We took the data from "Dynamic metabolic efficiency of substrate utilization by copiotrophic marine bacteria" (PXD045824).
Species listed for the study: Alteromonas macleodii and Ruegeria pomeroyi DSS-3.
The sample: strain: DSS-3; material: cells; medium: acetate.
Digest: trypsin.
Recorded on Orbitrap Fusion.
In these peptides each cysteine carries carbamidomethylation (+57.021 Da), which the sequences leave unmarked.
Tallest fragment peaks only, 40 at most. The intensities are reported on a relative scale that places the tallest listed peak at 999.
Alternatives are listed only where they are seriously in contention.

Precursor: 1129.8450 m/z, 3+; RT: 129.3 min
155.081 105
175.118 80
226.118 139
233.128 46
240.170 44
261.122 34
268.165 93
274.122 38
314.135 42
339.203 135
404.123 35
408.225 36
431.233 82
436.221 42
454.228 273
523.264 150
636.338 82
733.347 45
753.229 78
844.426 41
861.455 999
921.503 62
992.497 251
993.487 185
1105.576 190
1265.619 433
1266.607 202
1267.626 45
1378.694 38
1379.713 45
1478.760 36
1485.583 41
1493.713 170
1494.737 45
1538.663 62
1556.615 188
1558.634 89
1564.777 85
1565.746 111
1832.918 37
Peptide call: LAGFEQSPYCCGDAPGLADICLMPQIYNAR
Est. probability: 0.90
Other contenders: none
Modifications: only the fixed ones; Molecular formula: C146H223N39O46S4; Calculated mass: 3386.5192 Da; Protein: Maleylacetoacetate isomerase (hmgC, Q5LVM1); Protein positions: 147-176; Precursor neutral mass: 3386.513 Da; Order taken from the database: L1-S7, P8-Y9, C10-D13, P15-L17, P24-Q25, Y27-A29
Identified fragments:
175.118 → y(1)
523.264 → y(4)
636.338 → y(5)
861.455 → y(7)
431.233 → y(7)++
992.497 → y(8)
1105.576 → y(9)
1265.619 → y(10)
1378.694 → y(11)
1493.713 → y(12)
1564.777 → y(13)
733.347 → b(7)
993.487 → b(9)
1485.583 → b(13)
1556.615 → b(14)
844.426 → y(7)-NH3
155.081 → int(PG)
226.118 → int(PQ)
233.128 → int(PY-CO)
261.122 → int(PY)
268.165 → int(PGL)
274.122 → int(IC)
339.203 → int(PQI)
404.123 → int(CGDA)
454.228 → int(PGLAD)
753.229 → int(PYCCGD)